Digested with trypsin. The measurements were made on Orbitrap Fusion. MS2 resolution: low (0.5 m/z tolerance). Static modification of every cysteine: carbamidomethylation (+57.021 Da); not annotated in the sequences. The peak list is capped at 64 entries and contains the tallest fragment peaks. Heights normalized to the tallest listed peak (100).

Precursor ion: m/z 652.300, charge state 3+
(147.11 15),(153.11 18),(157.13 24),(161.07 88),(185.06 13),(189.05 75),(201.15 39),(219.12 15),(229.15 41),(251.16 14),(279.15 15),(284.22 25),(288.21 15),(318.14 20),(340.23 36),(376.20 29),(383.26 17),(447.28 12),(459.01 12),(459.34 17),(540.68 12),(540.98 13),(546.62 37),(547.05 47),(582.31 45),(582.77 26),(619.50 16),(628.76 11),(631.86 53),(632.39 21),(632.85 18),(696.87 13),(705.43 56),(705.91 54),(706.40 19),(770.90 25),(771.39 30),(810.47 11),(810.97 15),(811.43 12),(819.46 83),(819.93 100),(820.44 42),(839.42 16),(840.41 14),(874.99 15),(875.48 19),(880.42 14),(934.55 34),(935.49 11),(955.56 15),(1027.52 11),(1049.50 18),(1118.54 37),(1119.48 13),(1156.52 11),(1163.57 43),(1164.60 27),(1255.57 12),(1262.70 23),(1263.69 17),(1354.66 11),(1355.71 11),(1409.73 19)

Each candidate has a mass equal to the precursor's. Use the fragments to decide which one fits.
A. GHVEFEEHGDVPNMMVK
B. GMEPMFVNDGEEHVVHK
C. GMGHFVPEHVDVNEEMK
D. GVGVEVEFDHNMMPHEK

Answer: B, GMEPMFVNDGEEHVVHK. Ion types: b and y; matched: 4 for A, 17 for B, 5 for C and 5 for D.

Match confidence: almost certain, 99%
Peak assignments:
147.11,y1
161.07,a2
189.05,b2
284.22,y2
318.14,b3
383.26,y3
459.01,y8-H2O^2
547.05,y14^3
582.31,y10^2
619.50,y5
631.86,y11^2
705.43,y12^2
770.90,y13^2
810.47,y14-H2O^2
819.46,y14^2
874.99,y15-H2O^2
934.55,y8
935.49,y8+i
1049.50,y9
1163.57,y10
1164.60,y10+i
1262.70,y11
1263.69,y11+i
1409.73,y12